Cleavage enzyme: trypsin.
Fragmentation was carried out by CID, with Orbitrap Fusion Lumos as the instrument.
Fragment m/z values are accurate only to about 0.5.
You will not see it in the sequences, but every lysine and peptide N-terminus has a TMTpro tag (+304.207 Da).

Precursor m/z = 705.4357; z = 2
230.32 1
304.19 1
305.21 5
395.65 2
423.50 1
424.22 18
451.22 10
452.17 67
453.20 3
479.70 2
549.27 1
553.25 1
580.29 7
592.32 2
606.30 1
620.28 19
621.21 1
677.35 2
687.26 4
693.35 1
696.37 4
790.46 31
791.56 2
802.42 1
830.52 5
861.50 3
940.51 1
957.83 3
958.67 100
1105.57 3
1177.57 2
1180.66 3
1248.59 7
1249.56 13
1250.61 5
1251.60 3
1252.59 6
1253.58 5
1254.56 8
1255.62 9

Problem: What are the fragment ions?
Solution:
451.22 → y1
580.29 → y2
693.35 → y3
790.46 → y4
395.65 → y4 2+
861.50 → y5
958.67 → y6
452.17 → b1
549.27 → b2
620.28 → b3
830.52 → b5
940.51 → y6-H2O
424.22 → a1
592.32 → a3
696.37 → precursor-H2O 2+
453.20 → b1 isotope
621.21 → b3 isotope
791.56 → y4 isotope

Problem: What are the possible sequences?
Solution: FPAPIEK [99%]

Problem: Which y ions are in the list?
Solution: y1, y2, y3, y4, y5 and y6.

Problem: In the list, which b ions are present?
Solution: b1, b2, b3 and b5.

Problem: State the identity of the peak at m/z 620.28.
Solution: The ion observed at m/z 620.28 is b3. It represents the first 3 residues (FPA), charge 1+.